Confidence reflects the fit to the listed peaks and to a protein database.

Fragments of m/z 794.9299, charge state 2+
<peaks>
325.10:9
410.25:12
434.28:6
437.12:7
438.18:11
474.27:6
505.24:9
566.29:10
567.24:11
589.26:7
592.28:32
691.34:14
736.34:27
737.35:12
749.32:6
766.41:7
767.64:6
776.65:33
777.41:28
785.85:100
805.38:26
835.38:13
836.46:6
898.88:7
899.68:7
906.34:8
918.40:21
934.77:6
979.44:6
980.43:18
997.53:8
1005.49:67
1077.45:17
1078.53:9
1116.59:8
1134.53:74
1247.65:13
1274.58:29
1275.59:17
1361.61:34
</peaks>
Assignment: QVNIESLNVSASSIK
P(correct): 0.99
Modified residues: none
Formula: C67H117N19O25
Monoisotopic mass: 1587.8468 Da
Matched intensity: 66%
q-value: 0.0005
Measured neutral mass: 1587.845 Da
Fragment assignments:
<peaks>
325.10:9 <b3-NH3>
410.25:12 <?>
434.28:6 <y4>
437.12:7 <b4-H2O>
438.18:11 <b4-NH3>
474.27:6 <?>
505.24:9 <y5>
566.29:10 <b5-H2O>
567.24:11 <b5-NH3>
589.26:7 <?>
592.28:32 <y6>
691.34:14 <y7>
736.34:27 <?>
737.35:12 <?>
749.32:6 <?>
766.41:7 <b7-H2O>
767.64:6 <?>
776.65:33 <?>
777.41:28 <?>
785.85:100 <precursor-H2O(2+)>
805.38:26 <y8>
835.38:13 <?>
836.46:6 <?>
898.88:7 <?>
899.68:7 <?>
906.34:8 <?>
918.40:21 <y9>
934.77:6 <?>
979.44:6 <b9-H2O>
980.43:18 <b9-NH3>
997.53:8 <b9>
1005.49:67 <y10>
1077.45:17 <?>
1078.53:9 <?>
1116.59:8 <y11-H2O>
1134.53:74 <y11>
1247.65:13 <y12>
1274.58:29 <?>
1275.59:17 <?>
1361.61:34 <y13>
</peaks>

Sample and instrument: Digestion enzyme: trypsin. Which instrument and fragmentation? LTQ Orbitrap Velos and CID. Fragment masses are of low resolution, good to about 0.5 m/z.